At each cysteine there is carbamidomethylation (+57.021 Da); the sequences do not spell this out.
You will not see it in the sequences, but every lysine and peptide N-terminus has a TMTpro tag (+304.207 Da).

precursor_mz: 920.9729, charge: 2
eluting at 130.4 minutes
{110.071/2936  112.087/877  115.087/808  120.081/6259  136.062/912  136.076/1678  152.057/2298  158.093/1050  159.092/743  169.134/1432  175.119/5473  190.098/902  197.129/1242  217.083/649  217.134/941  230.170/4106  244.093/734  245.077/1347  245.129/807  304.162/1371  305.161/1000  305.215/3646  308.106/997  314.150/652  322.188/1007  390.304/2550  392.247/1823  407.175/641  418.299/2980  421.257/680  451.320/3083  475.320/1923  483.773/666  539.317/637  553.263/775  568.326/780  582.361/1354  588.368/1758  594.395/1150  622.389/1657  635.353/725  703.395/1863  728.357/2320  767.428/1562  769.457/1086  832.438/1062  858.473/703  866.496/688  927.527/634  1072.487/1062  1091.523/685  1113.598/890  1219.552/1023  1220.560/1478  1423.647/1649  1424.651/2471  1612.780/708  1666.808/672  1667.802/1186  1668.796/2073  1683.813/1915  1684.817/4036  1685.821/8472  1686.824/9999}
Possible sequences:
1. LGFFGTGECFVFR [99%]
Modifications: only the fixed ones | Molecular formula: C81[13C]7H126N18[15N]2O21S | Calculated mass: 1839.9303 Da | Error: +0.5 ppm | Explained intensity: 38% | Protein match: TBC1 domain family member 24 (TBC1D24, Q9ULP9) | Neutral mass: 1839.931 Da | Order not shown by the fragments: G5-T6, G7-E8
Fragment annotation:
| m/z | ion |
|---|---|
| 112.087 | immonium R-17 |
| 120.081 | immonium F |
| 158.093 | y1-17 |
| 175.119 | y1 |
| 305.161 | y2-17 |
| 305.215 | whole tag |
| 322.188 | y2 |
| 390.304 | a1 |
| 407.175 | int(CFV) |
| 418.299 | b1 |
| 421.257 | y3 |
| 475.320 | b2 |
| 568.326 | y4 |
| 594.395 | a3 |
| 622.389 | b3 |
| 728.357 | y5 |
| 769.457 | b4 |
| 927.527 | b6 |
| 1072.487 | y9 |
| 1113.598 | b8 |
| 1219.552 | y10 |
| 1220.560 | y10+i |
| 1423.647 | y12 |
| 1424.651 | y12+i |

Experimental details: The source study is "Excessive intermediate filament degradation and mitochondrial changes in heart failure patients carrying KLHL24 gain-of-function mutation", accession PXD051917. The origin of the sample is Homo sapiens. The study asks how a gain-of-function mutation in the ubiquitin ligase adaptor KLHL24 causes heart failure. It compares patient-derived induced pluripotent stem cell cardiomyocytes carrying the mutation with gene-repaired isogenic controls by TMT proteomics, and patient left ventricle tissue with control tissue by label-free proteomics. Digested with trypsin. Instrument and fragmentation method: Orbitrap Exploris 480, HCD.